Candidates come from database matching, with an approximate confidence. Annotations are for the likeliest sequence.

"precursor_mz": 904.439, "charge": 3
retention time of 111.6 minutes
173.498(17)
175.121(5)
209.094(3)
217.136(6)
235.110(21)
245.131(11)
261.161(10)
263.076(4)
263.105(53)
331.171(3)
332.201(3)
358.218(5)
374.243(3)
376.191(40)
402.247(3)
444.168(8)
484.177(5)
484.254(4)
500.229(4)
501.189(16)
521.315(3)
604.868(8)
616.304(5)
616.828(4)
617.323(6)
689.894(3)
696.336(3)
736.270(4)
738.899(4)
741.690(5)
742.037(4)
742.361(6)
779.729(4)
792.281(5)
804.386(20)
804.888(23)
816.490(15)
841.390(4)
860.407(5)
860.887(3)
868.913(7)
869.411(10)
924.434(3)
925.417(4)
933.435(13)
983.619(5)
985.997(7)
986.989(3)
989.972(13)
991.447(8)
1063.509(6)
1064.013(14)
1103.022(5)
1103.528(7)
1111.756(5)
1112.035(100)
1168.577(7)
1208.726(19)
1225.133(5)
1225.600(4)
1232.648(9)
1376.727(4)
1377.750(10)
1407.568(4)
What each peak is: 1112.035: y18++, 263.105: b2, 376.191: b3, 804.888: y13++ iso1, 235.110: a2, 804.386: y13++, 816.490: y6, 1064.013: y17++ iso1, 989.972: y16++, 933.435: y15++, 245.131: internal PF, 869.411: y14++ iso1, 261.161: internal FL, 1232.648: y10, 1103.528: y18-NH3++, 868.913: y14++, 1168.577: y19++, 1063.509: y17++, 217.136: internal PF-CO, 175.121: y1, 1225.133: y20++, 1103.022: y18-H2O++, 616.304: internal PFLEE, 358.218: internal LPF, 616.828: y10++, 924.434: y15-H2O++
Assignment: DFLLPFLEEPM(diox)DTEADLQFRPR
Confidence: 0.85
Next best: none of these (confidence 0.15)
Molecular formula: C122H183N29O39S; Theoretical neutral mass: 2710.2949 Da; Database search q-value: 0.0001; Order not shown by the fragments: D1-F2, P10-D12, T13-D16, L17-P21

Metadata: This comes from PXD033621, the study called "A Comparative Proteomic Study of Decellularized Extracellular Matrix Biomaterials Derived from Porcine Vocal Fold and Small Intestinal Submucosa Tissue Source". Sample source (organism): Sus scrofa. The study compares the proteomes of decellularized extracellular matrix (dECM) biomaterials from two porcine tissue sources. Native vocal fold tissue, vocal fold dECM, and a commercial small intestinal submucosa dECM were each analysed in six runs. Recorded for this sample: material: small intestinal submucosa; treatment: decellularized (commercial). Protein cleavage by trypsin. Instrument | Orbitrap Fusion.